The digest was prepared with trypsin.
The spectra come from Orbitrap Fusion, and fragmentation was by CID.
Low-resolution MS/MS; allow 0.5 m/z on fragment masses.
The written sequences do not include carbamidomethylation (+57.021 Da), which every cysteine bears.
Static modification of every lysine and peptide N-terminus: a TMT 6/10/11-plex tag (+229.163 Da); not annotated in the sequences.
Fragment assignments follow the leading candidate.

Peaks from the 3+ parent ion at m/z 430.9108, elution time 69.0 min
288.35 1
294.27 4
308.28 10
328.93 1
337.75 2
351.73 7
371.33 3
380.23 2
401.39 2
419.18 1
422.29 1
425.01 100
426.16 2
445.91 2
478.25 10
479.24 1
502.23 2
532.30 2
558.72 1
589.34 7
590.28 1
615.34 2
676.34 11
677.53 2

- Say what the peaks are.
    425.01 precursor-H2O+++
  676.34 y6
  308.28 b3++
  478.25 b2
  351.73 b4++
  589.34 y5
  371.33 b5-H2O++
  401.39 y3
  380.23 b5++
  677.53 y6 iso1
  532.30 y4
  479.24 b2 iso1
  590.28 y5 iso1

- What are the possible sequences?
  TFHSGMLLR
Probability: 99%
Competing matches: nothing close

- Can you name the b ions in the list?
  b2, b3, b4 and b5.

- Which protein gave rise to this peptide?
  Glycosyl group 1 family protein (PAPYR_8754, A0ABQ8UA14), residues 1498 to 1506.